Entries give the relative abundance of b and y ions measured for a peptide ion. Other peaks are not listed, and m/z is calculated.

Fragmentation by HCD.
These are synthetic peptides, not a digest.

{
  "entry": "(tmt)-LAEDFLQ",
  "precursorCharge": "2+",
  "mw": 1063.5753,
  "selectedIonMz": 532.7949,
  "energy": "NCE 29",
  "Mz": [147.076, 260.160, 343.254, 414.291, 543.334, 658.361, 805.429, 918.513],
  "intensity": [72.02, 15.00, 4.00, 4.00, 5.00, 58.01, 100.00, 58.98],
  "label": ["y1", "y2", "b1", "b2", "b3", "b4", "b5", "b6"]
}

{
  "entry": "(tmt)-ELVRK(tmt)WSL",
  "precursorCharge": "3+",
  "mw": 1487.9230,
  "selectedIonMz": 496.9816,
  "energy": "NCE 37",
  "Mz": [132.102, 219.134, 359.213, 364.237, 405.213, 472.297, 509.324, 565.866, 571.365, 635.905, 727.466, 762.471],
  "intensity": [21.74, 30.44, 58.69, 30.44, 4.35, 100.00, 26.10, 73.93, 39.14, 6.52, 13.05, 23.91],
  "label": ["y1", "y2", "b1", "b4^2", "y3", "b2", "y6^2", "y7^2", "b3", "b6^2", "b4", "y4"]
}

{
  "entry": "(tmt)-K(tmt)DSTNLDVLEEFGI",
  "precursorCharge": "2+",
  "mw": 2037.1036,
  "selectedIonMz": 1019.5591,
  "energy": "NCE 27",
  "Mz": [189.123, 336.192, 465.234, 594.277, 616.848, 666.382, 702.455, 707.361, 722.924, 787.445, 806.429, 851.967, 925.501, 954.012, 1004.578, 1117.662, 1148.583, 1232.689, 1331.757, 1444.841, 1573.884, 1702.926],
  "intensity": [2.00, 5.00, 2.00, 2.00, 21.00, 18.99, 7.00, 3.00, 24.00, 39.99, 2.00, 100.00, 58.01, 31.01, 1.00, 2.00, 1.00, 5.00, 6.00, 3.00, 2.00, 1.00],
  "label": ["y2", "y3", "y4", "y5", "b7^2", "b8^2", "b2", "y6", "b9^2", "b10^2", "y7", "b11^2", "b12^2", "b13^2", "b5", "b6", "y10", "b7", "b8", "b9", "b10", "b11"]
}

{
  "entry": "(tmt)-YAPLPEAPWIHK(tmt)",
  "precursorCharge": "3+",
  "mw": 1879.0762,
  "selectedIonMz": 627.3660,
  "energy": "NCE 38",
  "Mz": [257.171, 313.713, 376.276, 393.234, 406.753, 455.279, 464.271, 490.798, 513.335, 561.323, 603.845, 626.419, 674.407, 812.498, 900.503, 909.551, 971.540, 980.588, 1206.683, 1254.672],
  "intensity": [70.02, 18.01, 81.98, 26.00, 10.00, 27.00, 66.02, 7.00, 100.00, 9.00, 3.00, 28.00, 75.98, 9.00, 20.00, 15.00, 21.00, 2.00, 2.00, 2.00],
  "label": ["y2^2", "y3^2", "y1", "b1", "y4^2", "y5^2", "b2", "y6^2", "y2", "b3", "y8^2", "y3", "b4", "y4", "b6", "y5", "b7", "y6", "y8", "b9"]
}